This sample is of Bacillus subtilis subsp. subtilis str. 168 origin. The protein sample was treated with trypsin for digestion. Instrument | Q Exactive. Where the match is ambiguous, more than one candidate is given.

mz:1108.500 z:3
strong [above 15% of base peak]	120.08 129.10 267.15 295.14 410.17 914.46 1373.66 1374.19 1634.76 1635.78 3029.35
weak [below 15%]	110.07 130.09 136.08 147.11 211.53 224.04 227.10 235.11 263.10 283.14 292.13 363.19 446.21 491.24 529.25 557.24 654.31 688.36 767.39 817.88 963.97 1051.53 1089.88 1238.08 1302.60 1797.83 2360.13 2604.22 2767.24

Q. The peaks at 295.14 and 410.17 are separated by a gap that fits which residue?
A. The gap amounts to 115.03; the matching residue is aspartate (D) at residue mass 115.03.

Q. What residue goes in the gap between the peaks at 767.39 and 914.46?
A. For a gap of 147.07, the match is phenylalanine (F), with residue mass 147.07.

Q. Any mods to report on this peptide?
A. No.

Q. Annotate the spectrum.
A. 147.11 y1 +K, 363.19 y3 +SE, 491.24 y4 +Q, 654.31 y5 +Y, 767.39 y6 +L, 914.46 y7 +F, 1051.53 y8 +H, 1634.76 y13, 817.88 y13^2, 1797.83 y14 +Y, 2360.13 y19, 1238.08 y20^2 +D, 2604.22 y21 +E, 1302.60 y21^2, 2767.24 y22 +Y, 3029.35 y24 +DF, 295.14 b2 +FF, 410.17 b3 +D, 557.24 b4 +F, 129.10 y1-18, 130.09 y1-17, 267.15 a2, 529.25 a4, 227.10 int PE, 235.11 int FD-28, 263.10 int FD, 292.13 int YQ, 110.07 immonium H, 120.08 immonium F, 136.08 immonium Y

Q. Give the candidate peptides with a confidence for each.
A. FFDFYEDFMGVKYPEEDLHFLYQSEK
ID confidence: confident

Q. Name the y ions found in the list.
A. y1, y3, y4, y5, y6, y7, y8, y13, y14, y19, y20, y21, y22 and y24.

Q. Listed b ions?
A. b2, b3 and b4.

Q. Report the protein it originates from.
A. Uncharacterized metallophosphoesterase-like protein YydB (yydB, Q45600), residues 128 to 153.